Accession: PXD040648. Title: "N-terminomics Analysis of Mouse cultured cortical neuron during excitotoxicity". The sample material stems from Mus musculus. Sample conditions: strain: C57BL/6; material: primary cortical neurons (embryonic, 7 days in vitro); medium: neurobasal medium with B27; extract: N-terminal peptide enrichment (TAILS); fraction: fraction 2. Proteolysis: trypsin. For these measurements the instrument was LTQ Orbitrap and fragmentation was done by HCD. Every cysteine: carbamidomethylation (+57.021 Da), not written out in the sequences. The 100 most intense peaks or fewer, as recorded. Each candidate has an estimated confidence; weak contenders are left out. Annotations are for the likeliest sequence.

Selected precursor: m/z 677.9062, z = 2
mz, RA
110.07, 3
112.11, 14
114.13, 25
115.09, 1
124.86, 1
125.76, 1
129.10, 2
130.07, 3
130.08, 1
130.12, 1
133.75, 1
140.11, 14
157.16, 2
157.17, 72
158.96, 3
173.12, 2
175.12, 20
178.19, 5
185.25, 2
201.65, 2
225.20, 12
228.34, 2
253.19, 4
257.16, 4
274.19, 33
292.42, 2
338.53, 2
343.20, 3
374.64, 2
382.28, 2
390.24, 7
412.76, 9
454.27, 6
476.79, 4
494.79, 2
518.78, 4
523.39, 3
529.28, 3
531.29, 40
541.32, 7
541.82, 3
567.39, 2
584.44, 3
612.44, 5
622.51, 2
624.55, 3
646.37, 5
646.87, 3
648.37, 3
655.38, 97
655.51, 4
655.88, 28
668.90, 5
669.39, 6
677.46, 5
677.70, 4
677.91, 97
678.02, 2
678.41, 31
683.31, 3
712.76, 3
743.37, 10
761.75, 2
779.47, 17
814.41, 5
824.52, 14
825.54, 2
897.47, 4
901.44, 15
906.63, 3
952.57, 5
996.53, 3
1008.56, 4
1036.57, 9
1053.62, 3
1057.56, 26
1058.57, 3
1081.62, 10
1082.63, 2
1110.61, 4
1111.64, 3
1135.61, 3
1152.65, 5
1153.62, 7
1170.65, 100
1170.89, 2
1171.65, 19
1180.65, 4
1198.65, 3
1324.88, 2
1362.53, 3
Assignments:
* 175.12 = y1 +R
* 274.19 = y2 +V
* 531.29 = y4 +QE
* 743.37 = y6 +PD
* 814.41 = y7 +A
* 901.44 = y8 +S
* 1057.56 = y9 +K[Dimethyl]
* 529.28 = y9(2+)
* 1170.65 = y10 +L
* 612.44 = b5
* 824.52 = b7 +PD
* 412.76 = b7(2+)
* 952.57 = b8 +Q
* 476.79 = b8(2+)
* 1081.62 = b9 +E
* 541.32 = b9(2+)
* 257.16 = y2-17
* 1153.62 = y10-17
* 523.39 = b4-18
* 157.17 = a1
* 668.90 = prec-18(2+)
* 669.39 = prec-17(2+)
* 677.91 = prec(2+)
* 541.82 = b9(2+) 13C
* 678.41 = prec(2+) 13C
* 1058.57 = y9 13C
* 1171.65 = y10 13C
ID: [Dimethyl]-K[Dimethyl]LK[Dimethyl]SAPDQEVR (prob. 90%)
Modified residues: dimethylation on the N-terminus, dimethylation on K1 and dimethylation on K3
Elemental formula: C60H107N17O18
Theoretical neutral mass: 1353.7980 Da
Error: -0.1 ppm
Explained intensity: 59%
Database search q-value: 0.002
Source protein: ADP-ribosylation factor-like protein 3 (Arl3, Q9WUL7)
Precursor neutral mass: 1353.798 Da
Order taken from the database: P6-D7